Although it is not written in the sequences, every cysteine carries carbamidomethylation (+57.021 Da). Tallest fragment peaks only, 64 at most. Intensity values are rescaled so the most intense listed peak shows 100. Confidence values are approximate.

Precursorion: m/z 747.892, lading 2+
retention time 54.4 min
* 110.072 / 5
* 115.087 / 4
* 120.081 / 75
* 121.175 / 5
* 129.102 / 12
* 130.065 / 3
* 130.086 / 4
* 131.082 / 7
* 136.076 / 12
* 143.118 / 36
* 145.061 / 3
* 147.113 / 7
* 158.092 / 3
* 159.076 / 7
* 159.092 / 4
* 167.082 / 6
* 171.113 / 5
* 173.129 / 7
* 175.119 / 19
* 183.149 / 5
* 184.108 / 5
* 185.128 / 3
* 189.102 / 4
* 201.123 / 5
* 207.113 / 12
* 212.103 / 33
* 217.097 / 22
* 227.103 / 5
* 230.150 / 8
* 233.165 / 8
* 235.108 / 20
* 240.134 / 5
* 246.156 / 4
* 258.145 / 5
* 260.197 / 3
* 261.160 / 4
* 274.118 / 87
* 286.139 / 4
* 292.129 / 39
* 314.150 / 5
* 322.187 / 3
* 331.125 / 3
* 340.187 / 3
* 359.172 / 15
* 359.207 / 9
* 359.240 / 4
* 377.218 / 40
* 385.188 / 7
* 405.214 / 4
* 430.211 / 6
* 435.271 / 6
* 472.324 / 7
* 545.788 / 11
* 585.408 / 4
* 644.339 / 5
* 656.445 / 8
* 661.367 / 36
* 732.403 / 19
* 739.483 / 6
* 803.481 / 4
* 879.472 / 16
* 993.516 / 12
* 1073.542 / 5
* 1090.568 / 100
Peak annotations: 175.12 (y1 +R), 322.19 (y2 +F), 435.27 (y3 +L), 661.37 (y5 +PE), 732.40 (y6 +A), 879.47 (y7 +F), 993.52 (y8 +N), 1090.57 (y9 +P), 545.79 (y9(2+)), 235.11 (b2 +FS), 292.13 (b3 +G), 405.21 (b4 +I), 158.09 (y1-17), 644.34 (y5-17), 1073.54 (y9-17), 217.10 (b2-18), 274.12 (b3-18), 207.11 (a2), 377.22 (a4), 143.12 (internal GI-28), 145.06 (internal SG), 171.11 (internal GI), 184.11 (internal PN-28), 212.10 (internal PN), 227.10 (internal PE), 233.17 (internal LF-28), 240.13 (internal SGI-18), 258.15 (internal SGI), 261.16 (internal LF), 340.19 (internal PEL), 359.17 (internal PNF), 430.21 (internal PNFA), 120.08 (immonium F)
Putative IDs:
- FSGIPNFAPELFR (99%)
Modified residues: none
Molecular formula: C72H103N17O18
Monoisotopic mass: 1493.7667 Da
Share of listed intensity explained: 79%
Cleavages seen: 10 of 12
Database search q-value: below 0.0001
Source protein: Peptide chain release factor 3 (prfC, B6ENF7)
Species: Aliivibrio salmonicida
Measured neutral mass: 1493.769 Da

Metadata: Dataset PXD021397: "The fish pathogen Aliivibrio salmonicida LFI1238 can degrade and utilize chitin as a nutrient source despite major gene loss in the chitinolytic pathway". Derived from Aliivibrio salmonicida LFI1238. Experimental condition: strain: LFI1238; medium: minimal medium with 1% beta-chitin as sole carbon source; time: mid-exponential phase. Protein digestion was performed with trypsin. For these measurements the instrument was Q Exactive and fragmentation was done by HCD.